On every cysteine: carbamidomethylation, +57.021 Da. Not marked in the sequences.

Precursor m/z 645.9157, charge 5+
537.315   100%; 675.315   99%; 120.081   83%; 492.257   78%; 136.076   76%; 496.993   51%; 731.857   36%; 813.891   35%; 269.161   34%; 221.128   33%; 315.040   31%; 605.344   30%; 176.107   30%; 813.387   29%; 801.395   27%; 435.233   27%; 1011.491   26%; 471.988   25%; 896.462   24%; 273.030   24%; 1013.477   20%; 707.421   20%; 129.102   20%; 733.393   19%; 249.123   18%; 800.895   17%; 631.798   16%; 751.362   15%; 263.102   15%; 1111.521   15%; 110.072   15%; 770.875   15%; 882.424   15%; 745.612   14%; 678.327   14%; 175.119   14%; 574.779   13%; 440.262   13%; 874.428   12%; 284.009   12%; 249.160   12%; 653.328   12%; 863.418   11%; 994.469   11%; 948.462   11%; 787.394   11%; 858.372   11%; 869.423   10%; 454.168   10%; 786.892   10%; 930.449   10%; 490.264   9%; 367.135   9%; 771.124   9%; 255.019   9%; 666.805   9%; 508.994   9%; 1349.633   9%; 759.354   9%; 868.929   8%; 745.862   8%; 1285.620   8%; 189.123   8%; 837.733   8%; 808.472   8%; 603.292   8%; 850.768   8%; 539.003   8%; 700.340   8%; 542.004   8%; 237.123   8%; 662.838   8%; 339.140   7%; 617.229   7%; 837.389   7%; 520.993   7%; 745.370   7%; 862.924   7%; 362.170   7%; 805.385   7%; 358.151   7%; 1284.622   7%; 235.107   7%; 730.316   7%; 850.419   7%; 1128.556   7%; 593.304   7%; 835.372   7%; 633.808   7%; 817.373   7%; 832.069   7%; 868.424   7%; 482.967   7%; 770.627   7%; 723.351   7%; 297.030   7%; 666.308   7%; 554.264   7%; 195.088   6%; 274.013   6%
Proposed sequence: FTYGHAGTIYKDFVYISGGHDYQIGPYR
Assignment confidence: 0.99
Modified residues: none
Calculated monoisotopic mass: 3224.5356 Da
Mass error: +2.0 ppm
Explained intensity: 55%
Bond coverage: 19 of 27
Observed mass: 3224.542 Da
Residues whose order the peaks leave open: F1-T2, Y3-A6, G7-T8, K11-F13, P26-Y27
Marked peaks: 175.119 (y1) | 435.233 (y3) | 492.257 (y4) | 605.344 (y5) | 733.393 (y6) | 896.462 (y7) | 1011.491 (y8) | 574.779 (y9^2+) | 603.292 (y10^2+) | 631.798 (y11^2+) | 1349.633 (y12) | 675.315 (y12^2+) | 731.857 (y13^2+) | 813.387 (y14^2+) | 862.924 (y15^2+) | 850.419 (y22^3+) | 249.123 (b2) | 835.372 (b8) | 948.462 (b9) | 1111.521 (b10) | 751.362 (b13^2+) | 800.895 (b14^2+) | 882.424 (b15^2+) | 994.469 (y8-NH3) | 666.308 (y12-H2O^2+) | 666.805 (y12-NH3^2+) | 723.351 (y13-NH3^2+) | 817.373 (b8-H2O) | 930.449 (b9-H2O) | 221.128 (a2) | 195.088 (int(GH)) | 235.107 (int(DF-CO)) | 263.102 (int(DF)) | 339.140 (int(SGGH)) | 358.151 (int(YGH)) | 362.170 (int(DFV)) | 367.135 (int(GGHD)) | 490.264 (int(KDFV)) | 554.264 (int(YKDF)) | 110.072 (H immonium) | 120.081 (F immonium) | 136.076 (Y immonium) | 801.395 (b14^2+ isotope) | 813.891 (y14^2+ isotope)

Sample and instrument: The sample originates from Homo sapiens. Peptides were generated by digestion with trypsin. The experiment used HCD for fragmentation.